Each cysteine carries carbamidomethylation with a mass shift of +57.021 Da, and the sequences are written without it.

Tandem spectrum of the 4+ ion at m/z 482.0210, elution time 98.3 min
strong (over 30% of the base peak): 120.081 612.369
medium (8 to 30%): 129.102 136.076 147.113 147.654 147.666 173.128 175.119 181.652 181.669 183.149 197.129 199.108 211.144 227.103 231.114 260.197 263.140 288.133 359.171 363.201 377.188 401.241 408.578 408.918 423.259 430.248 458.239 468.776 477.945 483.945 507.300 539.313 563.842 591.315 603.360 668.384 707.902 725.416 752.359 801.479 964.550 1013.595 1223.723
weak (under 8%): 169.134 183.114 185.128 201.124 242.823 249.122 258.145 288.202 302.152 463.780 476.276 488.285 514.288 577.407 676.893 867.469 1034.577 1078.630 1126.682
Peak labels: 147.11: y1 +K, 260.20: y2 +I, 423.26: y3 +Y, 463.78: y7(2+), 1013.60: y8 +S, 507.30: y8(2+), 1126.68: y9 +L, 563.84: y9(2+), 1223.72: y10 +P, 612.37: y10(2+), 408.58: y10(3+), 676.89: y11(2+) +E, 725.42: y12(2+) +P, 483.95: y12(3+), 377.19: b4, 129.10: y1-H2O, 603.36: y10-H2O(2+), 668.38: y11-NH3(2+), 359.17: b4-H2O, 458.24: b5-H2O, 169.13: VP-CO internal, 173.13: TV-CO internal, 183.11: TV-H2O internal, 183.15: PL-CO internal, 197.13: VP internal, 199.11: PE-CO internal, 201.12: TV internal, 211.14: PL internal, 227.10: PE internal, 231.11: FT-H2O internal, 249.12: FT internal, 120.08: Imm-F, 136.08: Imm-Y
Leading candidate: AGFTVPEPLSLRPHYIK
Reliability: very high, 99%
Formula: C91H141N23O23; Calculated monoisotopic mass: 1924.0571 Da; Precursor error: -1.1 ppm; Intensity explained: 66%; Backbone bonds with an ion: 10 of 16; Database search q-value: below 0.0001; Source protein: Hydroxymycolate synthase MmaA4 (mmaA4, Q79FX8); Residues: 227-243; Taxon: Mycobacterium tuberculosis; Neutral mass: 1924.055 Da; Residues whose order the peaks leave open: A1-T4, L11-H14

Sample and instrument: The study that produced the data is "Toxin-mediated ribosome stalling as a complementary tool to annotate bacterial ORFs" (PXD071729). The specimen is from Mycobacterium tuberculosis H37Rv. Digested with trypsin. Run on Orbitrap Eclipse.